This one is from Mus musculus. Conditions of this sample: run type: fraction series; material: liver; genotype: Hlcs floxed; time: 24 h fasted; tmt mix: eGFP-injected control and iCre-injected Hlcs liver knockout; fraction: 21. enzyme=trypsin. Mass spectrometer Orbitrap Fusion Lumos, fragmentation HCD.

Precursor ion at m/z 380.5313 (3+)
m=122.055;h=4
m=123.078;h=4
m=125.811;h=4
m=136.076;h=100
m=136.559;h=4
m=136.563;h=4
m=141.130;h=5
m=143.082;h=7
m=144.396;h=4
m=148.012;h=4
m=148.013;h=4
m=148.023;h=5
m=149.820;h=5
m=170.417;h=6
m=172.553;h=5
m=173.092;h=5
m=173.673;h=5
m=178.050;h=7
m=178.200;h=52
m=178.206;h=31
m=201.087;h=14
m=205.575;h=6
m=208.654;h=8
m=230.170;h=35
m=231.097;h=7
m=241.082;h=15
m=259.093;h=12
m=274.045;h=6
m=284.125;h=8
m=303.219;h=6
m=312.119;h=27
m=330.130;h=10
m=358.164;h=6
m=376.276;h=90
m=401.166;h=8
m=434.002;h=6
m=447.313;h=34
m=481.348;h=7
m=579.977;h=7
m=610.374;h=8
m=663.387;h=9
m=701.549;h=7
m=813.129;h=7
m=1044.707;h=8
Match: EEAAEYAK(+229.16)
Posterior probability: 0.99
Molecular formula: C47[13C]4H79N10[15N]O18 | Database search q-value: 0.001 | Protein match: Small ribosomal subunit protein eS6 (Rps6, P62754) | Taxon: Mus musculus
Matched peaks: {"376.28": "y1", "447.31": "y2", "610.37": "y3", "259.09": "b2", "330.13": "b3", "401.17": "b4", "241.08": "b2-18", "312.12": "b3-18", "231.10": "a2", "143.08": "internal AA", "173.09": "internal EA-28", "201.09": "internal EA", "136.08": "immonium Y", "230.17": "cleaved tag"}